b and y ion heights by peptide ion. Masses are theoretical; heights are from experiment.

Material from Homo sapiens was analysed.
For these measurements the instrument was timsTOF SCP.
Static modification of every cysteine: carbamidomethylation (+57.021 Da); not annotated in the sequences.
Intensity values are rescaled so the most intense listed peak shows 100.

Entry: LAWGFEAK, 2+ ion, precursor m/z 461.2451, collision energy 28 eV
-----
<347.193, 60> "y(3)",
<494.261, 45> "y(4)",
<551.282, 100> "y(5)",
<737.362, 58> "y(6)",
<808.399, 30> "y(7)"
-----

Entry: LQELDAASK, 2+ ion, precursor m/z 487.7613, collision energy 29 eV
-----
<234.145, 27> "y(2)",
<242.150, 33> "b(2)",
<305.182, 20> "y(3)",
<371.193, 27> "b(3)",
<376.219, 24> "y(4)",
<484.277, 18> "b(4)",
<491.246, 52> "y(5)",
<604.330, 49> "y(6)",
<670.341, 30> "b(6)",
<733.373, 100> "y(7)",
<861.431, 48> "y(8)"
-----

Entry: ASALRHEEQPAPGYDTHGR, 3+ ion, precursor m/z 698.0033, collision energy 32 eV
-----
<447.725, 97> "b(8)++",
<451.709, 96> "y(8)++",
<470.247, 89> "y(4)",
<511.754, 93> "b(9)++",
<560.281, 55> "b(10)++",
<585.274, 53> "y(5)",
<595.799, 88> "b(11)++",
<644.326, 74> "b(12)++",
<805.359, 98> "y(7)",
<875.406, 100> "y(15)++",
<894.443, 24> "b(8)",
<902.411, 95> "y(8)",
<973.449, 32> "y(9)",
<1010.983, 52> "y(18)++",
<1022.501, 74> "b(9)",
<1070.501, 61> "y(10)"
-----

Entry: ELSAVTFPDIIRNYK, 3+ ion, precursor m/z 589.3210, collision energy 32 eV
-----
<500.271, 85> "b(5)",
<509.788, 100> "y(8)++",
<583.322, 65> "y(9)++",
<683.380, 47> "y(11)++",
<718.898, 55> "y(12)++",
<762.414, 44> "y(13)++",
<921.515, 18> "y(7)",
<1018.568, 33> "y(8)",
<1165.636, 47> "y(9)"
-----

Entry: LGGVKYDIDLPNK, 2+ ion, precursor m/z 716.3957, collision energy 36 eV
-----
<261.156, 25> "y(2)",
<327.203, 31> "b(4)",
<358.208, 100> "y(3)",
<455.298, 14> "b(5)",
<471.293, 30> "y(4)",
<586.320, 23> "y(5)",
<618.361, 15> "b(6)",
<699.404, 32> "y(6)",
<733.388, 11> "b(7)",
<814.430, 21> "y(7)",
<846.472, 15> "b(8)",
<961.499, 33> "b(9)",
<977.494, 14> "y(8)",
<1074.583, 16> "b(10)",
<1105.589, 17> "y(9)",
<1261.679, 9> "y(11)",
<1285.679, 15> "b(12)"
-----

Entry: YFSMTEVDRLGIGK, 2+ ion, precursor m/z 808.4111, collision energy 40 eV
-----
<311.139, 57> "b(2)",
<398.171, 77> "b(3)",
<487.324, 47> "y(5)",
<529.212, 100> "b(4)",
<630.259, 77> "b(5)",
<759.302, 37> "b(6)"
-----

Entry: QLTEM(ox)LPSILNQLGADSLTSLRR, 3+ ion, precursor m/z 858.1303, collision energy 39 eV
-----
<242.150, 20> "b(2)",
<416.754, 51> "y(7)++",
<474.267, 50> "y(8)++",
<509.786, 5> "y(9)++",
<538.296, 59> "y(10)++",
<619.276, 44> "b(5)",
<732.360, 31> "b(6)",
<772.431, 42> "y(14)++",
<828.973, 29> "y(15)++",
<832.500, 46> "y(7)",
<872.489, 50> "y(16)++",
<921.016, 100> "y(17)++",
<977.558, 12> "y(18)++",
<1051.075, 52> "y(19)++",
<1115.597, 25> "y(20)++",
<1166.120, 65> "y(21)++"
-----